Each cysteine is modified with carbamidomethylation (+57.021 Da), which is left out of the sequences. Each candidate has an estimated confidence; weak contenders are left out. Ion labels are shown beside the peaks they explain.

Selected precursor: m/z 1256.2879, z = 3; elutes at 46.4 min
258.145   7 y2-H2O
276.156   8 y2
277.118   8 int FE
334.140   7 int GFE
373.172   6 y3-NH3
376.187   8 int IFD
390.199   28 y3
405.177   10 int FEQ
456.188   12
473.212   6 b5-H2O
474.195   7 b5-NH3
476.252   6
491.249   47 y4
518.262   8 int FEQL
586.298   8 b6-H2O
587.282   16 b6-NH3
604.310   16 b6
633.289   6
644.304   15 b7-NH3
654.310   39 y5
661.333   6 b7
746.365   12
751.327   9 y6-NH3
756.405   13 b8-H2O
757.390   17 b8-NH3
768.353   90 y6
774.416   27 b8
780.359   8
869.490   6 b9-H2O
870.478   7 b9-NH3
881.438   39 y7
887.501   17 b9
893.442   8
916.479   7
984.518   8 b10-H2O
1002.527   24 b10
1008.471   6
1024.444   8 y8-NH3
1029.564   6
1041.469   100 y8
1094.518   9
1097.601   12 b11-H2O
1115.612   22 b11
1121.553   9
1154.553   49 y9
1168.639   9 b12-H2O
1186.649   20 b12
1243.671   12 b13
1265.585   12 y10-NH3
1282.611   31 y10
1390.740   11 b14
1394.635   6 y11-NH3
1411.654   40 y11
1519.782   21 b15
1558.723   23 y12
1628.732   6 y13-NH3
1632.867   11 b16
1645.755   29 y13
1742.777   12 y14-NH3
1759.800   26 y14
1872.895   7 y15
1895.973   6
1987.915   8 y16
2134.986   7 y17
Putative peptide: QGASFIGILDIAGFEIFDLNSFEQLCINYTNEK [70%]; QGASFLGILDIAGFEIFEVNSFEQLCINYTNEK [30%]

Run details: This sample is of Homo sapiens origin. Conditions of this sample: strain: HEK293T; material: cells; treatment: MAGED2 R446C bait; genotype: MAGED2 R446C. enzyme=trypsin. Fragmentation was done with HCD.